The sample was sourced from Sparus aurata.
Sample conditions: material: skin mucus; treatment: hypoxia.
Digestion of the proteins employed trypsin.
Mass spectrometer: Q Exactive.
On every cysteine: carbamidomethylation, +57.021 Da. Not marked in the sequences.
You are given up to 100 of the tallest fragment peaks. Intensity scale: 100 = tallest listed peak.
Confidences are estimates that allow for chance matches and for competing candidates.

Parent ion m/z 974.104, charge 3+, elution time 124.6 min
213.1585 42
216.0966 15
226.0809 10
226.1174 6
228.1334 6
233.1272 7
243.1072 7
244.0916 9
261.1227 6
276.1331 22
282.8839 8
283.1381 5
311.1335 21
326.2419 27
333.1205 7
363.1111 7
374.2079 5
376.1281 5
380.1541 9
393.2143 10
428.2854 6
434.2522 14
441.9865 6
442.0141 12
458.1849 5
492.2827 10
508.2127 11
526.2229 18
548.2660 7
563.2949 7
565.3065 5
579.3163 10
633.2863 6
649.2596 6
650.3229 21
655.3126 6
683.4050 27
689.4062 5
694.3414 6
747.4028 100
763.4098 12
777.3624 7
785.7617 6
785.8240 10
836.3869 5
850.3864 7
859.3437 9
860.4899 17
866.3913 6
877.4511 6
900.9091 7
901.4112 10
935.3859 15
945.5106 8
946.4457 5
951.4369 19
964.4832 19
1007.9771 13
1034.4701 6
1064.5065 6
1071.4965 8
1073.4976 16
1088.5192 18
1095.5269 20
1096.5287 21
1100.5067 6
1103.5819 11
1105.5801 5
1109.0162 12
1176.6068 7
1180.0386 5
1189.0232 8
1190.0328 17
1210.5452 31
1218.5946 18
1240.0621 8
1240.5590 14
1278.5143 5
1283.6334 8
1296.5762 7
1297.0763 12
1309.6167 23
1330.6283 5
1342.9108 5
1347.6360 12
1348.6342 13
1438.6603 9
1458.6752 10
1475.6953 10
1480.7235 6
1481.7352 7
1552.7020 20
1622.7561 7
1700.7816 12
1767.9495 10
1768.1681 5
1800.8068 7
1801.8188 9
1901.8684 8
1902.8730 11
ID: EAQNTCAMLTTFNEVDMSNISEMRK [confident, 99%]
Mods: only the fixed ones
Bonds covered: 19 of 24
Species: Sparus aurata
Assigned peaks: 434.2522: y3 +MRK | 563.2949: y4 +E | 650.3229: y5 +S | 763.4098: y6 +I | 877.4511: y7 +N | 964.4832: y8 +S | 1095.5269: y9 +M | 548.2660: y9++ | 1210.5452: y10 +D | 1309.6167: y11 +V | 655.3126: y11++ | 1438.6603: y12 +E | 1552.7020: y13 +N | 850.3864: y14++ +F | 1800.8068: y15 +T | 900.9091: y15++ | 1901.8684: y16 +T | 951.4369: y16++ | 1007.9771: y17++ +L | 1073.4976: y18++ +M | 1109.0162: y19++ +A | 1189.0232: y20++ +C | 1296.5762: y22++ +NT | 1100.5067: y19-NH3++ | 311.1335: b3-H2O | 526.2229: b5-H2O | 333.1205: int(TCA) | 363.1111: int(CAM) | 376.1281: int(NTC) | 458.1849: int(NEVD) | 901.4112: y15++ isotope | 1096.5287: y9 isotope | 1297.0763: y22++ isotope | 1801.8188: y15 isotope | 1902.8730: y16 isotope